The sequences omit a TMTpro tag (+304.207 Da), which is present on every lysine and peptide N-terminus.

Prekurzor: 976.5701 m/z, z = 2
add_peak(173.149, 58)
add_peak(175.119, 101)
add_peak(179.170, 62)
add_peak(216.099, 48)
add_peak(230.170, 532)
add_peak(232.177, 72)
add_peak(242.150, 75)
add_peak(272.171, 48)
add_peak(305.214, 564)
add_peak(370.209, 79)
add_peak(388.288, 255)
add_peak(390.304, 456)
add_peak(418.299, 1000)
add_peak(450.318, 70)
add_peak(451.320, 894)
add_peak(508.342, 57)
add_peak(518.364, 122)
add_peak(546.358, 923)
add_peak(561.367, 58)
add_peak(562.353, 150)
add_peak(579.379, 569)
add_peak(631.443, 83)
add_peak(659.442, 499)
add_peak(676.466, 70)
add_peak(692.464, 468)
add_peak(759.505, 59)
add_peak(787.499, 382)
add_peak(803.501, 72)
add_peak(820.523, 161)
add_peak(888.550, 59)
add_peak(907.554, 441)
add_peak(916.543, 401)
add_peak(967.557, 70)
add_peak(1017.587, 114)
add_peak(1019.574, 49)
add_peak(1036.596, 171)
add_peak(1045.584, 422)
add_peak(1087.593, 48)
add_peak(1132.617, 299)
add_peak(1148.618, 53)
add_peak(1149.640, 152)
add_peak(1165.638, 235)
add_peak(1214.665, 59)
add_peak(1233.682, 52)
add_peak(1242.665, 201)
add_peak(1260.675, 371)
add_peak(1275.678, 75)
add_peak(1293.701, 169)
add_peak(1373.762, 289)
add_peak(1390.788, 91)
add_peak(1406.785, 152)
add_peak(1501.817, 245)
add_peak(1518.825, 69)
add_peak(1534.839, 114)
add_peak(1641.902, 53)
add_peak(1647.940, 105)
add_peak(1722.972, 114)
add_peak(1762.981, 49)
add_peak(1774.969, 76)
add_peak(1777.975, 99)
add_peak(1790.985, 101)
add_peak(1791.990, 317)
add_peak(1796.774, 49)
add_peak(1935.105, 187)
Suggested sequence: LQLQEESQLQK (prob. 0.99)
Molecular formula: C73[13C]14H148N18[15N]4O27; Intensity explained: 78%; Cleavages seen: 10 of 10; Neutral mass: 1951.126 Da; Order not shown by the fragments: none
Matched peaks: 418.299 (b1) | 546.358 (b2) | 451.320 (y1) | 579.379 (y2) | 305.214 (whole tag) | 659.442 (b3) | 692.464 (y3) | 390.304 (a1) | 907.554 (y5) | 1045.584 (b6) | 916.543 (b5) | 787.499 (b4) | 1260.675 (b8) | 1132.617 (b7) | 1373.762 (b9) | 1501.817 (b10) | 1165.638 (y7) | 1242.665 (b8-H2O) | 1036.596 (y6) | 1293.701 (y8) | 820.523 (y4) | 1406.785 (y9) | 562.353 (y2-NH3) | 518.364 (a2) | 1017.587 (a6) | 1534.839 (y10) | 631.443 (a3) | 370.209 (QLQ internal) | 242.150 (QL internal) | 1275.678 (y8-H2O) | 803.501 (y4-NH3) | 967.557 (parent-H2O^2) | 759.505 (a4) | 888.550 (a5) | 561.367 (y2-H2O) | 1148.618 (y7-NH3) | 1019.574 (y6-NH3) | 216.099 (SQ internal)

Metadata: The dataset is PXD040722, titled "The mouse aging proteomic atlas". The sample is from Mus musculus. Proteins were proteolysed with trypsin. Analysis was carried out on Orbitrap Fusion Lumos.